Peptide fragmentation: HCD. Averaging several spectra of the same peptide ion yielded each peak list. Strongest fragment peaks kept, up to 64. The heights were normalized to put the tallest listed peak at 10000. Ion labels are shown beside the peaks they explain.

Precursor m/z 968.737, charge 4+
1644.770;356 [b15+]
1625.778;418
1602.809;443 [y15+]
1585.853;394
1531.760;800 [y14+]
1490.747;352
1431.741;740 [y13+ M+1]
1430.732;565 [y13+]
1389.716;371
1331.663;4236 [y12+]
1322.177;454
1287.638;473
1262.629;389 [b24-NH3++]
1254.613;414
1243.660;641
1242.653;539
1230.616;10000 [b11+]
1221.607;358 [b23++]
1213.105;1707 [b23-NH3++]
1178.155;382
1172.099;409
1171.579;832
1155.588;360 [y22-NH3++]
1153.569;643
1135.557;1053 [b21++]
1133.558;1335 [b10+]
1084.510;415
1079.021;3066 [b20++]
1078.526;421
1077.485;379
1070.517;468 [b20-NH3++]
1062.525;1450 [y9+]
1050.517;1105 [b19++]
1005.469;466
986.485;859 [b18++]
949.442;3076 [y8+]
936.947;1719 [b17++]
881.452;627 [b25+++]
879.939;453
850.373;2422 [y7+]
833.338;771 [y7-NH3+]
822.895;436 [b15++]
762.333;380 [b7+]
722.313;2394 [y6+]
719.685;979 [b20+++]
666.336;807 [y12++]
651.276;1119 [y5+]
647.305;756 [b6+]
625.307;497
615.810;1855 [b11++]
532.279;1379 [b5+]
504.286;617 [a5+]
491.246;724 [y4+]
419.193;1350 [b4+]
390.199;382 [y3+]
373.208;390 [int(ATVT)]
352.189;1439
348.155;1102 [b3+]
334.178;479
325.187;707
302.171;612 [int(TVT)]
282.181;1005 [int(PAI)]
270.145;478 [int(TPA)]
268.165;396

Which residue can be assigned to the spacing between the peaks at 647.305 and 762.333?
The separation is 115.028, consistent with asparagine (N) with deamidation at residue mass 115.027.

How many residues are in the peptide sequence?
36 residues.

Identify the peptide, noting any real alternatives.
1) FAEALN[Deamidated]N[Deamidated]KDKPEDAVLDVQGIATVTPAIVQAC[Carbamidomethyl]TQDK [99%]

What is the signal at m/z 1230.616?
Ion: b11+. m/z: 1230.616. Corresponds to the first 11 residues (FAEALNNKDKP), charge 1+.